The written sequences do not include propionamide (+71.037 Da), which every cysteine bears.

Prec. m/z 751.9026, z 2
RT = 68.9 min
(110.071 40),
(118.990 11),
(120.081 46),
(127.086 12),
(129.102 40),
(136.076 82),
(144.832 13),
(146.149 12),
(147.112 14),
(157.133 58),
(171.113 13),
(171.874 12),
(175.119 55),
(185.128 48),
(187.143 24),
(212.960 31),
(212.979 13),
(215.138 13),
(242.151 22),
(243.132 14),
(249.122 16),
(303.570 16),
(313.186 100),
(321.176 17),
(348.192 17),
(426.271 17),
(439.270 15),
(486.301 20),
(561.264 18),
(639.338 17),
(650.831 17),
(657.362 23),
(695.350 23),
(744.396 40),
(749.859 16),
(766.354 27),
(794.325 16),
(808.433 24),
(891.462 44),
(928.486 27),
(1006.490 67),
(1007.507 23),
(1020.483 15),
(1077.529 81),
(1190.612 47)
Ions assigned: 175.12 [y1], 486.30 [y4], 657.36 [y6], 744.40 [y7], 891.46 [y8], 1006.49 [y9], 1077.53 [y10], 1190.61 [y11], 185.13 [b2], 313.19 [b3], 426.27 [b4], 650.83 [y12-H2O²⁺], 157.13 [a2], 187.14 [internal LT-CO], 215.14 [internal LT], 242.15 [internal LQ], 120.08 [Imm-F]
ID: ALQIADFSGNPLTR - 0.99
Mods: none
Theoretical neutral mass: 1501.7889 Da
Precursor mass error: +1.2 ppm
Matched intensity: 55%
Cleavages seen: 9 of 13
Observed mass: 1501.791 Da

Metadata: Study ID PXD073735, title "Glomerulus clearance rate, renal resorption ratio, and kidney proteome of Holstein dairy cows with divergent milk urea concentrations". Source species: Bos taurus. Recorded for this sample: strain: German Holstein; material: kidney cortex and medulla; medium: total mixed ration, 15% crude protein. The enzyme used for digestion was trypsin. Analysis was carried out on Q Exactive HF.